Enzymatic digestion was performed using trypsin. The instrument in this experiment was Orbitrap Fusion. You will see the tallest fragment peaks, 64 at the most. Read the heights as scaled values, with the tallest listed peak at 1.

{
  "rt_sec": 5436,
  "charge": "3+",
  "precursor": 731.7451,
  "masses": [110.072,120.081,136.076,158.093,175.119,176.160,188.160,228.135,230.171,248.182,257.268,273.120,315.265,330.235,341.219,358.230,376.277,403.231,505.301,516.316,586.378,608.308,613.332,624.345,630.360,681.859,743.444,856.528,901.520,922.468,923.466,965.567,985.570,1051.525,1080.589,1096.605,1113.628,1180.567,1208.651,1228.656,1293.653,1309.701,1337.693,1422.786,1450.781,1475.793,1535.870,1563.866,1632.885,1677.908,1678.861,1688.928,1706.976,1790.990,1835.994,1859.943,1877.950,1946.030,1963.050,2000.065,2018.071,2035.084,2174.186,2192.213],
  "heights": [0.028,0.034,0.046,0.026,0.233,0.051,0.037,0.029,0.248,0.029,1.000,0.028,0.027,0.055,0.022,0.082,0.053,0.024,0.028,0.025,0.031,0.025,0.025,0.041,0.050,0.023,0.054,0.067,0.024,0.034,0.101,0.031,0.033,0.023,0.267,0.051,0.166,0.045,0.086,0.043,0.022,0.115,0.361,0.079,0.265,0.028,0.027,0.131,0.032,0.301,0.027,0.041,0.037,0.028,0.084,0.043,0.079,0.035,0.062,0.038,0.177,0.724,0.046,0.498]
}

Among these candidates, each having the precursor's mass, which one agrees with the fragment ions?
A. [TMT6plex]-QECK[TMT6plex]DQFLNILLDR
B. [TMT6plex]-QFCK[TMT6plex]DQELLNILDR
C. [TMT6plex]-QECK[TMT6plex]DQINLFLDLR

It's B: [TMT6plex]-QFCK[TMT6plex]DQELLNILDR.

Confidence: 0.99
Marked peaks: 120.081 [imm F] | 158.093 [y1-NH3] | 175.119 [y1] | 230.171 [whole tag] | 273.120 [y2-NH3] | 330.235 [a1] | 341.219 [internal LLN] | 358.230 [b1] | 403.231 [y3] | 505.301 [b2] | 516.316 [y4] | 608.308 [b3] | 613.332 [y5-NH3] | 630.360 [y5] | 743.444 [y6] | 856.528 [y7] | 965.567 [b4] | 985.570 [y8] | 1080.589 [b5] | 1096.605 [y9-NH3] | 1113.628 [y9] | 1208.651 [b6] | 1228.656 [y10] | 1309.701 [a7] | 1337.693 [b7] | 1422.786 [a8] | 1450.781 [b8] | 1535.870 [a9] | 1563.866 [b9] | 1677.908 [b10] | 1688.928 [y12] | 1790.990 [b11] | 1835.994 [y13]